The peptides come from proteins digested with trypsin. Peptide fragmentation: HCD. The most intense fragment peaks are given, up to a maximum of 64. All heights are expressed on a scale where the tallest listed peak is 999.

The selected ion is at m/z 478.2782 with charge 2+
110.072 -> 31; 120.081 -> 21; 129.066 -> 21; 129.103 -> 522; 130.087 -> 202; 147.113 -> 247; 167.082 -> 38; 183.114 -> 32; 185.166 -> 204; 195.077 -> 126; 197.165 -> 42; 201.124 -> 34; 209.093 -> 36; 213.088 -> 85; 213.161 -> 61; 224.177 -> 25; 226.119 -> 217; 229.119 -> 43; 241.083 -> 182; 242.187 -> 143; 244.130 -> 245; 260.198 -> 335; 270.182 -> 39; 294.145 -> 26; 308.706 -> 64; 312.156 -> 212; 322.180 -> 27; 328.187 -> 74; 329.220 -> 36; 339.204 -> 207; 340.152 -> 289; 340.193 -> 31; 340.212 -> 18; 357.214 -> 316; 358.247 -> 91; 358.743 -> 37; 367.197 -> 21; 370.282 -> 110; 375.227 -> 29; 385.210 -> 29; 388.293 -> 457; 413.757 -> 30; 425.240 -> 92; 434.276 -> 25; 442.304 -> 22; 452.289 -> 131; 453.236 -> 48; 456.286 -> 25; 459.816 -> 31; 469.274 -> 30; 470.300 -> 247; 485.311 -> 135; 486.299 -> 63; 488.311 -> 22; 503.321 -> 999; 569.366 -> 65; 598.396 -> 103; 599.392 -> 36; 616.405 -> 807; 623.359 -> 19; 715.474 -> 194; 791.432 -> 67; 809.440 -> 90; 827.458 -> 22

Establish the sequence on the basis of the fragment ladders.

At charge 2+, a precursor m/z of 478.2782 gives a neutral mass of 954.542 Da.

From a start of water plus a proton (19.018), the y ions read from the C-terminal end:
y1 147.113: +128.095 = K
y2 260.198: +113.085 = L/I
y3 388.293: +128.095 = K
y4 503.321: +115.028 = D
y5 616.405: +113.084 = L/I
y6 715.474: +99.069 = V
The gap from the last y ion to the whole peptide (MH+) is 240.08, which corresponds to an unread stretch

b series, N-terminal residue first, counted from a proton (1.007):
b 241.083: +240.076 = an unread stretch
b 340.152: +99.069 = V
b 453.236: +113.084 = L/I
b 809.440: +356.204 = an unread stretch
MH+ less water exceeds the last b ion by 128.10, corresponding to K

Together the steps give <gap 240.076>VLDKLK, with each open stretch written as its mass. Read L as L or I.

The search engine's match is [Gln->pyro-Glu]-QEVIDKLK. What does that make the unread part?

240.076: [Gln->pyro-Glu]-QE, 240.075 by calculation
The peptide's calculated mass is 954.539 Da.

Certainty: almost certain, 99%
Labelled peaks:
y(4) 503.321
y(5) 616.405
y(1)-H2O 129.103
y(3) 388.293
y(2) 260.198
int IDK 357.214
b(3) 340.152
y(1) 147.113
int IDKL 470.300
int DK 244.130
a(3) 312.156
int VI-CO 185.166
y(1)-NH3 130.087
y(6) 715.474
b(2) 241.083
y(2)-H2O 242.187
y(4)-H2O 485.311
y(3)-H2O 370.282
y(5)-H2O 598.396
a(4) 425.240
b(7) 809.440
a(2) 213.088
int VID 328.187
b(7)-H2O 791.432
y(5)^2 308.706
y(4)-NH3 486.299
int VI 213.161
b(4) 453.236
int EV 229.119
int EV-CO 201.124
precursor-H2O^2 469.274
y(7)-H2O^2 413.757
int VIDK 456.286